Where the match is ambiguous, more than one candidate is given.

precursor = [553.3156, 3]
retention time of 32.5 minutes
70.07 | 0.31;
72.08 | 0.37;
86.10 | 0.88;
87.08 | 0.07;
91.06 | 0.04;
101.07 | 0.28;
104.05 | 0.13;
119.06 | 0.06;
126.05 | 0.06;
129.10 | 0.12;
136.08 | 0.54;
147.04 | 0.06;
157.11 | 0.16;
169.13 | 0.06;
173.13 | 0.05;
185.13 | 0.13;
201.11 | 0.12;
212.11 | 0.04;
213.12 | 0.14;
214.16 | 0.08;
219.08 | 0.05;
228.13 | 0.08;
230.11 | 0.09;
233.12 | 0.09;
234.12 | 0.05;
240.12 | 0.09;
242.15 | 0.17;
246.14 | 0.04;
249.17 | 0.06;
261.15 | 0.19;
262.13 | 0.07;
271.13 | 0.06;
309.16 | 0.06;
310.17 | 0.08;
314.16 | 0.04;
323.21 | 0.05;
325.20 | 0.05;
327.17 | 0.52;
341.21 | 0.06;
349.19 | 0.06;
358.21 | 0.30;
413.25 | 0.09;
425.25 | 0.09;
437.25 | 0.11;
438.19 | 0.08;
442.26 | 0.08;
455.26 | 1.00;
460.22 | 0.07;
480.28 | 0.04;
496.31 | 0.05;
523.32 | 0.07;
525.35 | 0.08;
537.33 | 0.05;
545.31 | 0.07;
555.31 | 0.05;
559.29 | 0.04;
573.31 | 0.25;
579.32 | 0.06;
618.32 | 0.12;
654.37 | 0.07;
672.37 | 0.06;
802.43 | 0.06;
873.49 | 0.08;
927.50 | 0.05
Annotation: 261.15 y2, 358.21 y3, 455.26 y4, 228.13 y4++, 618.32 y5, 802.43 y7, 873.49 y8, 437.25 y8++, 219.08 b2, 460.22 b4, 573.31 b5, 672.37 b6, 927.50 b9, 129.10 y1-H2O, 314.16 b3-H2O, 555.31 b5-H2O, 654.37 b6-H2O, 104.05 a1, 545.31 a5, 212.11 internal PN, 214.16 internal LQ-CO, 242.15 internal LQ, 341.21 internal QLV, 442.26 internal SLQL, 70.07 imm(P), 72.08 imm(V), 86.10 imm(L/I), 101.07 imm(Q), 136.08 imm(Y)
Best candidate: MSLQLVLAALYPPNK
Match confidence: high
Alternative assignments: none found
PTMs: none
Formula: C77H128N18O20S
Matched intensity: 66%
Cleavages seen: 11 of 14
Precursor neutral mass: 1656.925 Da
Stretches of unproven order: M1-S2, L3-Q4, N14-K15

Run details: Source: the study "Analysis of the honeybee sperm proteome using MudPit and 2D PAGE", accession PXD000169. The sample comes from Apis mellifera. Semen from mature males pooled, sperm pelleted by repeated centrifugation in Hayes solution; trypsin digestion; MudPIT: strong cation exchange then C18 reverse-phase HPLC on Agilent QTOF; 2D PAGE spots on C18 with Agilent ion trap. Experimental condition: material: sperm; time: adult male, 2-3 weeks after emergence; method: MudPIT, strong cation exchange then C18, Agilent QTOF. Digested with trypsin.